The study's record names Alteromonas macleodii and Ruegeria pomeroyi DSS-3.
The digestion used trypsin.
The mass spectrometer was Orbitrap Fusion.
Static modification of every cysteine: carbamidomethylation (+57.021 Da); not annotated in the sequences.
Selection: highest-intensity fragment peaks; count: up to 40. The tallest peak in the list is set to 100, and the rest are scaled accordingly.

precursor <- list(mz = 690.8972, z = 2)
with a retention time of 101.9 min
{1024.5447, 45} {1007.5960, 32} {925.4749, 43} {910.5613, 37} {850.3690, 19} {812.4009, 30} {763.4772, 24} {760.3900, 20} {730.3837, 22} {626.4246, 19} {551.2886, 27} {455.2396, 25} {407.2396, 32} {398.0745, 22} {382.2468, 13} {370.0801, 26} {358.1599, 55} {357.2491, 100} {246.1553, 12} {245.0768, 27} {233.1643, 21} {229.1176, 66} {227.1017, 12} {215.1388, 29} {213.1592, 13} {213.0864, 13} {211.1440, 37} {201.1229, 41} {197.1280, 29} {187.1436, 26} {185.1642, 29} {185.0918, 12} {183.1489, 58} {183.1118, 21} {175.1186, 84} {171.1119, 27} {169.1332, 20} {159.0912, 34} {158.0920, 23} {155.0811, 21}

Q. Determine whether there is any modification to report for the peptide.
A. None.

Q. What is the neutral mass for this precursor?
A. First m/z − 1.00728, then × 2: 1379.780 Da.

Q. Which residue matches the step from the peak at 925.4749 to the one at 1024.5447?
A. The spacing of 99.0698 matches valine (V), whose residue mass is 99.0684.

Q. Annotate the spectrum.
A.
a2: 201.1229
b2: 229.1176
y3: 357.2491
b3: 358.1599
y7 2+: 382.2468
internal HGIV: 407.2396
internal IFHG: 455.2396
y6: 626.4246
y7: 763.4772
b7: 812.4009
y8: 910.5613
b8: 925.4749
b9: 1024.5447

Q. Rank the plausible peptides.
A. LDEIFHGIVPIK
Chance of being right: 99%

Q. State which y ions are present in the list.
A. y3, y6, y7 and y8.

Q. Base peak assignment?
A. m/z 357.2491 = y3; the last 3 residues (PIK), charge 1+.